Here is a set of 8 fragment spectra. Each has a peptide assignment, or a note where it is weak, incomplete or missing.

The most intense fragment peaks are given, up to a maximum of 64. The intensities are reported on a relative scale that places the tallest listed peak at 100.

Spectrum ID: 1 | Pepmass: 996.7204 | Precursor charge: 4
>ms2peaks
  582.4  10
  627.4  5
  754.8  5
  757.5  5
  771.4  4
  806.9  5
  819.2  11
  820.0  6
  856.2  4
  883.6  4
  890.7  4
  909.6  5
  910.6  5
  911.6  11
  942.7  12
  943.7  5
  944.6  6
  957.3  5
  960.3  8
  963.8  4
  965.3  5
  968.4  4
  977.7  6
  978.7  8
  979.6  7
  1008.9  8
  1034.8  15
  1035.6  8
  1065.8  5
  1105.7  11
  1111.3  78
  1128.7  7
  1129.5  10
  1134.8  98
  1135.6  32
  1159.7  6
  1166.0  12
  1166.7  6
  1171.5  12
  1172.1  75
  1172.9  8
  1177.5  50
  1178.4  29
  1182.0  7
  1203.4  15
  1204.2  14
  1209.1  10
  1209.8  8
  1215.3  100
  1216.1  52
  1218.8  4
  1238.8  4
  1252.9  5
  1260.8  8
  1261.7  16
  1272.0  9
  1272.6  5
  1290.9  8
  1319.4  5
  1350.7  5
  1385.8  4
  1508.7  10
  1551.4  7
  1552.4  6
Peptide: not identified

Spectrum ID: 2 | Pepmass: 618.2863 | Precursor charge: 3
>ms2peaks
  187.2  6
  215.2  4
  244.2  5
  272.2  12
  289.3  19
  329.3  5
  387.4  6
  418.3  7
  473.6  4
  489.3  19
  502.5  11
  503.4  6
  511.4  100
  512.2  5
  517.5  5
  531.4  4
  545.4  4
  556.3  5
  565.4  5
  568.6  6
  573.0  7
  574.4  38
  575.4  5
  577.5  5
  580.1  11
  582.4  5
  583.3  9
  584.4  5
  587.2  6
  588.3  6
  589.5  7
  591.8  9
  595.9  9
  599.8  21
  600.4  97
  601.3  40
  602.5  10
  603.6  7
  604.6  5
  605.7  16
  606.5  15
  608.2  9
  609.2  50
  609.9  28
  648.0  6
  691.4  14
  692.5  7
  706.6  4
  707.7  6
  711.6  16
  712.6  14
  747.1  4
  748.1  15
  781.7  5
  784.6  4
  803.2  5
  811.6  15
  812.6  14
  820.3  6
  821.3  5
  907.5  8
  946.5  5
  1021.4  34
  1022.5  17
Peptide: no confident match

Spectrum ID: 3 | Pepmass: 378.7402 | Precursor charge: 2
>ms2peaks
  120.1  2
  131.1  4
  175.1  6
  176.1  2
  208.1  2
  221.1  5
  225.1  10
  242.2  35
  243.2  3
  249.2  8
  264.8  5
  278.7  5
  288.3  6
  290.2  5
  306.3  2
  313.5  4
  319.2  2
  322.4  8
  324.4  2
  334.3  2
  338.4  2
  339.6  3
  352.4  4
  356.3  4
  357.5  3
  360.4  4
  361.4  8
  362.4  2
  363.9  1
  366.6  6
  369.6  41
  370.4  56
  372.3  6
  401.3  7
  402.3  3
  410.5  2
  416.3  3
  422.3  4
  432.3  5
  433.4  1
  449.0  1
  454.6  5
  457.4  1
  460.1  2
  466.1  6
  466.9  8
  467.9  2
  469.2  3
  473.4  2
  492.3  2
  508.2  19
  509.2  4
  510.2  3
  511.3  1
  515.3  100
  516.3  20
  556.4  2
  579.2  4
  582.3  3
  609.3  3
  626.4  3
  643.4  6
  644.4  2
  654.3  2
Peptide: LSVPKGR
Confidence: 10%
Alternatives: ALGNILR 10%; ALGNIIR 10%; LKATPAR 5%; something else 65%
What each peak is under the best match: 175.1 -> y1, 360.4 -> y3, 556.4 -> y5, 643.4 -> y6, 322.4 -> y6²⁺, 582.3 -> b6, 626.4 -> y6-NH3, 508.2 -> b5-NH3, 369.6 -> precursor-H2O²⁺, 509.2 -> b5-NH3 13C, 644.4 -> y6 13C

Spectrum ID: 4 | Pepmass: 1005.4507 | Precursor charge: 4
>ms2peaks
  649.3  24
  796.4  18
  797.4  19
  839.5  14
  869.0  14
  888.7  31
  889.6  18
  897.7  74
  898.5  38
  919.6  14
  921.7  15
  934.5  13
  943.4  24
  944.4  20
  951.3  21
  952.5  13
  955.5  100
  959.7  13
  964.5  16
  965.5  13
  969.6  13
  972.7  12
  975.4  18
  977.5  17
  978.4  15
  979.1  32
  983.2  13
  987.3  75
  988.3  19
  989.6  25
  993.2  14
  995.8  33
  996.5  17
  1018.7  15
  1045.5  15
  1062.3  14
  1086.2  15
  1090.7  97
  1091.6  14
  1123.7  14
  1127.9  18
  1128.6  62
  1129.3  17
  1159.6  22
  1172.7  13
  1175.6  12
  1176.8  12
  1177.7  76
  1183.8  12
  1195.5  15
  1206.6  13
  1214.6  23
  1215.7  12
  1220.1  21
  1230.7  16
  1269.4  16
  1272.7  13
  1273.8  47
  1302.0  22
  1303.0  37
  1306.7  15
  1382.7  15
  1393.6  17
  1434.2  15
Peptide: unassigned

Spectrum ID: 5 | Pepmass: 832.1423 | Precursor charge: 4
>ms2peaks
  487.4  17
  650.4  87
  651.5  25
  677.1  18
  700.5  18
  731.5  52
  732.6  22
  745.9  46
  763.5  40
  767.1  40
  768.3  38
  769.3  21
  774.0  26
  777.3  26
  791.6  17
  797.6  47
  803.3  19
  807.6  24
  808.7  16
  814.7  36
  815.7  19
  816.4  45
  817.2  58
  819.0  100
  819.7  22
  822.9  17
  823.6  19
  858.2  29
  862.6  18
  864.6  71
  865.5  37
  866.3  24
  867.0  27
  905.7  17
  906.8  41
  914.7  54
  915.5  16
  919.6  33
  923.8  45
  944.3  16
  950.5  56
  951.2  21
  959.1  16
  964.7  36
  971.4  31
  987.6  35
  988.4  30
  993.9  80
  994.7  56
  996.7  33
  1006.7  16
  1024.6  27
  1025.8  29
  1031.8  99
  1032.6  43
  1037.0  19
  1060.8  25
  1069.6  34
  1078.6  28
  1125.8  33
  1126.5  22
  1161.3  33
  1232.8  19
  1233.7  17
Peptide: RDPKYFIYPC(+57.02)GTPHVYC(+57.02)DHPYSFLHR
Confidence: 40%
Alternatives: something else 60%
What each peak is: 919.6 -> y7, 866.3 -> y13²⁺, 914.7 -> y14²⁺, 993.9 -> y16²⁺, 807.6 -> b6, 867.0 -> b14²⁺, 1126.5 -> b18-H2O²⁺, 808.7 -> b6 13C

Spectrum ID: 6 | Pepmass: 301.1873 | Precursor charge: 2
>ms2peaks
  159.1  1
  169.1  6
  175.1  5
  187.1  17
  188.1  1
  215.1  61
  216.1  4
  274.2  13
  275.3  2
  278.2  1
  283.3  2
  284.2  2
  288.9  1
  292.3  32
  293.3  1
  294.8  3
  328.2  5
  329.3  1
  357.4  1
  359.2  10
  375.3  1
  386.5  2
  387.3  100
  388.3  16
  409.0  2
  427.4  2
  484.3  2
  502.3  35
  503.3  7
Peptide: unassigned

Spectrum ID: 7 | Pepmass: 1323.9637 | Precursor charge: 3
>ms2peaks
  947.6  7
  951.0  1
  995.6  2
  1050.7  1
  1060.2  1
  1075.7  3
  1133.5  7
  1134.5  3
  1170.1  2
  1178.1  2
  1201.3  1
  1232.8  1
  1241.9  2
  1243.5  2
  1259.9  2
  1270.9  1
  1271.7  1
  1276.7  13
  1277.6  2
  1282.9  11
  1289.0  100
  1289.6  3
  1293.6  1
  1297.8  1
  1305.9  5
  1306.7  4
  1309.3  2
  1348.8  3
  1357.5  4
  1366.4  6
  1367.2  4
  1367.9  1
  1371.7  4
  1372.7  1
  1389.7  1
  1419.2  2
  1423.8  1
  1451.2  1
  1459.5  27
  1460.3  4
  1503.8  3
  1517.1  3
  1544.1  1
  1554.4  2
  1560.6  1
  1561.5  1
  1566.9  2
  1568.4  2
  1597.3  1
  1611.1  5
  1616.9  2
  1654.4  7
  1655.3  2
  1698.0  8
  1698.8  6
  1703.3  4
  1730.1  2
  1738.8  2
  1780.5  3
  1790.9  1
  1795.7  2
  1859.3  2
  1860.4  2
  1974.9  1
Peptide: none found

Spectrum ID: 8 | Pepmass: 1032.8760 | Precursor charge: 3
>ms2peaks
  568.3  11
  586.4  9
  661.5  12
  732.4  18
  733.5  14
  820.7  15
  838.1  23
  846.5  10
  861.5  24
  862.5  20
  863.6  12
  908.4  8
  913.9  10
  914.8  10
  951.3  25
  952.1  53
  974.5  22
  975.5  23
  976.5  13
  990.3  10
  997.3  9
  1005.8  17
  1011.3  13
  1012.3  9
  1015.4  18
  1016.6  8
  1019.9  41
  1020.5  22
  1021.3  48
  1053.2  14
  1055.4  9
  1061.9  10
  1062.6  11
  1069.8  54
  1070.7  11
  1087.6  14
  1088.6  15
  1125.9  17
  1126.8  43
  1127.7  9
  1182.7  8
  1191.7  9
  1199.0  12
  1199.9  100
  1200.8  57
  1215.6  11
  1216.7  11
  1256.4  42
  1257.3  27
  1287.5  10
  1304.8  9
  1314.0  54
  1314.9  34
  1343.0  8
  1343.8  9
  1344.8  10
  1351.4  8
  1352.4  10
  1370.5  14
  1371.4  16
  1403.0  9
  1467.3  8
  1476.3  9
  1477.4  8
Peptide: no reliable match

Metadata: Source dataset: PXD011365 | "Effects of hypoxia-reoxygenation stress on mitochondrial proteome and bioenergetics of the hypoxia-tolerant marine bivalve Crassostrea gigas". The sample originates from Magallana gigas. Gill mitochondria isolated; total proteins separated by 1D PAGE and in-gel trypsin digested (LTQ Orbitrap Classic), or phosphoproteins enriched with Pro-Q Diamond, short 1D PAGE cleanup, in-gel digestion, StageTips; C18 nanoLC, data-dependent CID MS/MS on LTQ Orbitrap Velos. The digesting enzyme was trypsin. Fragment m/z values are accurate only to about 0.5.